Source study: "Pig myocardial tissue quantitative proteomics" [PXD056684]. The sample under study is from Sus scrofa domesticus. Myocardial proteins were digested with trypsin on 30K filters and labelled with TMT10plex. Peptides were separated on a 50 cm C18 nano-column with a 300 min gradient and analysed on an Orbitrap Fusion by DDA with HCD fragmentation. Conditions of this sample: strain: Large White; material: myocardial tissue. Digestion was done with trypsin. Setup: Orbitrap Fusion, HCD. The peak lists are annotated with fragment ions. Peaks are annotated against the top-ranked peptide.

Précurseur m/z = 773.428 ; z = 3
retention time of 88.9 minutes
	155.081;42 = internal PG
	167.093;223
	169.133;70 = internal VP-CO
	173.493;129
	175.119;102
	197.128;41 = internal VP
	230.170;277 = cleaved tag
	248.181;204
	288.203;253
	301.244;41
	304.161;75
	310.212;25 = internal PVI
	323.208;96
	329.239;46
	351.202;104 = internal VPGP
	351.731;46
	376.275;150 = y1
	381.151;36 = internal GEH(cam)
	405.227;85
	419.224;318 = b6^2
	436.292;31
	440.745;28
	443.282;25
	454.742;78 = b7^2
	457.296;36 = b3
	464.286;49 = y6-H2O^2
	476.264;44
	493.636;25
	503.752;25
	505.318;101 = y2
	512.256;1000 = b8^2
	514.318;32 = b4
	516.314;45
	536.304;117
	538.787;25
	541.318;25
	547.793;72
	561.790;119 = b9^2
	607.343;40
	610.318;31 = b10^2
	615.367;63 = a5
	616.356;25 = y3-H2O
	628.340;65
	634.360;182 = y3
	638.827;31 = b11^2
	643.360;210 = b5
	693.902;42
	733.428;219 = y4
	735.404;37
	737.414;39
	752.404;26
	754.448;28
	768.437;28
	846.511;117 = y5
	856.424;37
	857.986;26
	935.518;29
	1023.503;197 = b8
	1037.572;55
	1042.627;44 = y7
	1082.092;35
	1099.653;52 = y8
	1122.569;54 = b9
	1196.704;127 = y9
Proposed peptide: (tmt)-AGVGEH(cam)ADVPGPVIVEEK(tmt)
Confidence in the match: 90%
Elemental formula: C97[13C]8H170N24[15N]2O32; Monoisotopic mass: 2317.2684 Da; Intensity explained: 63%; Bond coverage: 14 of 17; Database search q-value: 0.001; Observed mass: 2317.262 Da